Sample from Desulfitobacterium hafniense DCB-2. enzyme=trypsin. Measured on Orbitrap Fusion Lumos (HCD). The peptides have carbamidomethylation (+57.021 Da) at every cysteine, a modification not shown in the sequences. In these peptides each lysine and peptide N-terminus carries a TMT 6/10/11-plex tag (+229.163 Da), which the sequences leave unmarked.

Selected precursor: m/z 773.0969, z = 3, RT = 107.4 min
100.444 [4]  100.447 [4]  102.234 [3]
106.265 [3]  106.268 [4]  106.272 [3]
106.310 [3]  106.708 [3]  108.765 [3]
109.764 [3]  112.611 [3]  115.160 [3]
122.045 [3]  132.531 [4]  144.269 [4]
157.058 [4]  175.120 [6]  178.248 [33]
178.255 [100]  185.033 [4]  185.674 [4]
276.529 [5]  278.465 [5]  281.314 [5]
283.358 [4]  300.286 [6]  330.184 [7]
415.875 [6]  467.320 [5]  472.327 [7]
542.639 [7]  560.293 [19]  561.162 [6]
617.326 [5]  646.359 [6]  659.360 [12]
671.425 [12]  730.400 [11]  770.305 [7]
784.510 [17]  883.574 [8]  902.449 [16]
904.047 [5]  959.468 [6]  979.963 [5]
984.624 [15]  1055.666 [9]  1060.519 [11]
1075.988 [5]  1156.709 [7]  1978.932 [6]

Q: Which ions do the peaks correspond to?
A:
* 175.120 = y1+ +R
* 472.327 = y4+ +AII
* 671.425 = y6+ +AQ
* 784.510 = y7+ +L
* 883.574 = y8+ +V
* 984.624 = y9+ +T
* 1055.666 = y10+ +A
* 1156.709 = y11+ +T
* 560.293 = b3+ +TND
* 659.360 = b4+ +V
* 730.400 = b5+ +A
* 902.449 = b7+ +GD
* 959.468 = b8+ +G
* 1060.519 = b9+ +T

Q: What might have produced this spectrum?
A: TNDVAGDGTTTATVLAQAIIR
Certainty: 99%

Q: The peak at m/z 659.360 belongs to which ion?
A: Ion: b4+. m/z: 659.360. Corresponds to the first 4 residues (TNDV), charge 1+.